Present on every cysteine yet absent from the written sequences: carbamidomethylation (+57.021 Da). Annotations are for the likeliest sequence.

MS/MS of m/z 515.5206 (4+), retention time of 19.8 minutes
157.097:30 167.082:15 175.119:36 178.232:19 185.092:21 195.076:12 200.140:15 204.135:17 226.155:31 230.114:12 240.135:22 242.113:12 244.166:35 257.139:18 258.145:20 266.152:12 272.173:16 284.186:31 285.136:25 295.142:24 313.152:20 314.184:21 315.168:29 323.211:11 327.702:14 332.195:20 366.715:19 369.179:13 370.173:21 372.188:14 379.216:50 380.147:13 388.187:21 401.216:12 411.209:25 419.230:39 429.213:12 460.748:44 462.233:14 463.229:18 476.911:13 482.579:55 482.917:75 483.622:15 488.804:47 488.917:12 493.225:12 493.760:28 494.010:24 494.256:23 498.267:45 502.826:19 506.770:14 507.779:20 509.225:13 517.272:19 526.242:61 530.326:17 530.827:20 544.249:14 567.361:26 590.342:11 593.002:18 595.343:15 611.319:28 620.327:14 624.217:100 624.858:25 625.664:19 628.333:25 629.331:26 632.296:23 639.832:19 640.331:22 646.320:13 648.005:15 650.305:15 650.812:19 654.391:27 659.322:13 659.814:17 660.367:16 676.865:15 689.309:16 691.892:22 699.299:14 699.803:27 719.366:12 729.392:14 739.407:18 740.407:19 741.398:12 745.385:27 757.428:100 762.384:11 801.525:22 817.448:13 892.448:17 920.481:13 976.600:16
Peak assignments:
175.119 → y1 +R
272.173 → y2 +P
567.361 → y5 +PVV
284.186 → y5++
654.391 → y6 +S
327.702 → y6++
976.600 → y9 +PPK
488.804 → y9++
691.892 → y12++ +PKT(+79.97)
817.448 → y14++ +HN
625.664 → y17+++ +GSP
493.760 → y18++++ +P
185.092 → b2 +SP
242.113 → b3 +G
530.326 → y10-H3PO4++
167.082 → b2-H2O
157.097 → a2
494.010 → y18++++ iso1
494.256 → y18++++ iso2
530.827 → y10-H3PO4++ iso1
ID: SPGSPHNPKT(+79.97)PPKSPVVPR
Match confidence: moderate
Lower-ranked matches: SPGS(+79.97)PHNPKTPPKSPVVPR [very low]
Too few site-determining ions to place the modification firmly.
Protein match: Tau-tubulin kinase 2 (Ttbk2, Q3UVR3) | Protein positions: 1129-1147 | Precursor neutral mass: 2058.053 Da

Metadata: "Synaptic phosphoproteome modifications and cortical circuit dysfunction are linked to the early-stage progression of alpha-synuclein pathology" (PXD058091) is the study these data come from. Sample organism: Mus musculus. Experimental condition: strain: C57; material: sensorimotor cortex homogenate; treatment: monomeric alpha-synuclein (control); time: 3 months post-injection; extract: phosphopeptide enrichment (PolyMAC). The protease used was trypsin. MS/MS on Orbitrap Fusion Lumos, fragmentation by HCD.